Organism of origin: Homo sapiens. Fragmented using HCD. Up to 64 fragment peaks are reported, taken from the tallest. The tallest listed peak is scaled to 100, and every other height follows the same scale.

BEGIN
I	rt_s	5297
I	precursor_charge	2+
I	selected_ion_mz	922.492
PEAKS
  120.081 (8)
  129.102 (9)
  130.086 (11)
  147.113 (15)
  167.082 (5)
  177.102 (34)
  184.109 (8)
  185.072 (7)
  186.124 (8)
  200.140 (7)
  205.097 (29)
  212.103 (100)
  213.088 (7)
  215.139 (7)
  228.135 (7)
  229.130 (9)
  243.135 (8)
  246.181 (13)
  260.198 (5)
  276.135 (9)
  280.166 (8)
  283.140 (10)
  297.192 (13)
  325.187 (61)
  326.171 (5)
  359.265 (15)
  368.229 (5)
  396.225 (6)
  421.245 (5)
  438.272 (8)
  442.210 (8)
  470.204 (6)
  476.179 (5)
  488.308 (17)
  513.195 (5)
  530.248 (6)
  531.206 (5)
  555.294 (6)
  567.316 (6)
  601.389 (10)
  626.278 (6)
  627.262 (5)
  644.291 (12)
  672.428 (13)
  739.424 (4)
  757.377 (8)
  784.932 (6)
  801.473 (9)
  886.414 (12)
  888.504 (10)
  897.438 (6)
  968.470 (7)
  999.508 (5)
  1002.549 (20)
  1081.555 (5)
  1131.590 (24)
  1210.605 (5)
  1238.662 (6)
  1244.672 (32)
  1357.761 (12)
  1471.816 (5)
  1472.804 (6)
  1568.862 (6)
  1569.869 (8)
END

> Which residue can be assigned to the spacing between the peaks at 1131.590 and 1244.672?
Gap: 113.082 | Match: leucine or isoleucine (L/I) | Residue mass: 113.084

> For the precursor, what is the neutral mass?
First m/z − 1.00728, then × 2: 1842.969 Da.

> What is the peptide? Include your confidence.
GFAPNILENSEALELVK
ID confidence: secure, 99%

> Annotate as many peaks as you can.
ion	m/z
y1	147.113
y2	246.181
y3	359.265
y4	488.308
y5	601.389
y6	672.428
y7	801.473
y8	888.504
y9	1002.549
y10	1131.590
y11	1244.672
y12	1357.761
y14	1568.862
y14^2+	784.932
b2	205.097
b3	276.135
y1-H2O	129.102
y1-NH3	130.086
b5-NH3	470.204
a2	177.102
int. PN-CO	184.109
int. NI-CO	200.140
int. PN	212.103
int. LE-CO	215.139
int. NI	228.135
int. LE	243.135
int. APN	283.140
int. PNI	325.187
int. APNI	396.225
int. PNIL	438.272
int. PNILE	567.316
imm F	120.081
y14 isotope	1569.869

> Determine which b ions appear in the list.
b2 and b3.